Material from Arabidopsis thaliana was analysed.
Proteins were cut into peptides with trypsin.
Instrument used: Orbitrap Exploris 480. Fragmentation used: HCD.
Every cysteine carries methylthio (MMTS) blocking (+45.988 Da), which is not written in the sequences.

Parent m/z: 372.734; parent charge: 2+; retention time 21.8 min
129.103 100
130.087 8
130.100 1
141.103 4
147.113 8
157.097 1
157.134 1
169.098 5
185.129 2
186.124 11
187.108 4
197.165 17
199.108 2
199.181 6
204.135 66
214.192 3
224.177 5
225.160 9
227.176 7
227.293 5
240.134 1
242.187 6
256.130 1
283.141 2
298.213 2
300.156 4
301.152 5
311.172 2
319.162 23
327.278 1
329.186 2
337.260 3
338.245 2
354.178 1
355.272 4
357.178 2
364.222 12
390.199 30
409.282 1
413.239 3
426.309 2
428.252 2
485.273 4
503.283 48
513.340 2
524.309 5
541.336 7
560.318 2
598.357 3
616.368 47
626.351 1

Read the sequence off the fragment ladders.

Since the precursor at m/z 372.734 has charge 2+, its neutral mass is 743.453 Da.

y fragments, read from the C-terminus, starting with one water and one proton (19.018):
y1 147.113: +128.095 = K
y2 204.135: +57.022 = G
y3 319.162: +115.027 = D
y4 390.199: +71.037 = A
y5 503.283: +113.084 = L/I
y6 616.368: +113.085 = L/I
Spacing between the final y ion and MH+: 128.09 = K

b series | from N-terminus | start H+ (1.007):
b2 242.187: +241.180 = perhaps K + L/I (order unknown)
b3 355.272: +113.085 = L/I
b4 426.309: +71.037 = A
b5 541.336: +115.027 = D
b6 598.357: +57.021 = G
Last b -> MH+ - H2O (whole peptide): 128.09 = K

The match is the peptide KLIADGK. Its calculated mass is 743.454 Da. The steps do not tell L from I, so the letters chosen there are not shown by the ladders.

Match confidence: almost certain, 99%
Fragment ions: 129.103 [y1-H2O], 130.087 [y1-NH3], 147.113 [y1], 157.134 [int IA-CO], 185.129 [int IA], 186.124 [y2-H2O], 187.108 [y2-NH3], 199.181 [int LI-CO], 204.135 [y2], 214.192 [a2], 224.177 [b2-H2O], 225.160 [b2-NH3], 227.176 [int LI], 242.187 [b2], 298.213 [int LIA], 300.156 [int IAD], 301.152 [y3-H2O], 319.162 [y3], 327.278 [a3], 337.260 [b3-H2O], 338.245 [b3-NH3], 355.272 [b3], 357.178 [int IADG], 364.222 [parent-NH3 2+], 390.199 [y4], 409.282 [b4-NH3], 413.239 [int LIAD], 426.309 [b4], 485.273 [y5-H2O], 503.283 [y5], 513.340 [a5], 524.309 [b5-NH3], 541.336 [b5], 598.357 [b6], 616.368 [y6]